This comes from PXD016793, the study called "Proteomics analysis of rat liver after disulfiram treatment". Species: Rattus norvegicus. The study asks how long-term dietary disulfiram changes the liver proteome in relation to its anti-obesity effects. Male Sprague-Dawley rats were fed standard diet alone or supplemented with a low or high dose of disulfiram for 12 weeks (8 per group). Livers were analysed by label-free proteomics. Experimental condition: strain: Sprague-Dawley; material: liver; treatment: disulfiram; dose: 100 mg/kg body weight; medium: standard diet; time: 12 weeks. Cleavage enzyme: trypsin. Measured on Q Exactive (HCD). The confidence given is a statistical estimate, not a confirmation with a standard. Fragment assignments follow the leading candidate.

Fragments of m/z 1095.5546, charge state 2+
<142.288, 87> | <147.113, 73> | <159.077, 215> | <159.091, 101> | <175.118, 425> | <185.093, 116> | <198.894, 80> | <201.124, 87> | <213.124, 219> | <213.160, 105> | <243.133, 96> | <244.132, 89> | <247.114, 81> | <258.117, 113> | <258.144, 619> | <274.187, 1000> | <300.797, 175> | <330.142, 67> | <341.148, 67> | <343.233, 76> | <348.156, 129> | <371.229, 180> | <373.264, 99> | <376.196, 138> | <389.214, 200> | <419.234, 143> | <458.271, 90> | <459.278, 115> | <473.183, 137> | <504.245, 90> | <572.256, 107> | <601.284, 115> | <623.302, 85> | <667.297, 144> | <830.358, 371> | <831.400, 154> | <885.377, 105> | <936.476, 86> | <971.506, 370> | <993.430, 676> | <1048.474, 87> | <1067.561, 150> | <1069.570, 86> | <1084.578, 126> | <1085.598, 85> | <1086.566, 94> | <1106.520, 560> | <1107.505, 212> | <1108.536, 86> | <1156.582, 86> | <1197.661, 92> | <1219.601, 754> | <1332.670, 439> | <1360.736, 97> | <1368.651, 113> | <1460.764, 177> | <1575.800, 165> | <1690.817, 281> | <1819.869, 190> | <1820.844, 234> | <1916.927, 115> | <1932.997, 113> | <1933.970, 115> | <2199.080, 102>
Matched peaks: 175.118: y1 +R, 274.187: y2 +V, 389.214: y3 +D, 504.245: y4 +D, 667.297: y5 +Y, 830.358: y6 +Y, 993.430: y7 +Y, 1106.520: y8 +L, 1219.601: y9 +L, 1332.670: y10 +L, 1460.764: y11 +K, 1575.800: y12 +D, 1690.817: y13 +D, 1819.869: y14 +E, 1932.997: y15 +L, 159.077: b2 +SA, 258.144: b3 +V, 371.229: b4 +L, 971.506: b9, 1084.578: b10 +L, 1197.661: b11 +L, 1360.736: b12 +Y, 1916.927: b16, 1067.561: b10-NH3, 343.233: a4, 1086.566: precursor-H2O(2+), 213.160: int VL, 243.133: int LE
Sequence: SAVLEDDKLLLYYYDDVR 99%
PTMs: none
Elemental formula: C100H152N22O33
Theoretical neutral mass: 2189.0892 Da
Matched intensity: 66%
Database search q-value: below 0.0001
Organism: Rattus norvegicus
Neutral mass: 2189.095 Da
Order not shown by the fragments: S1-A2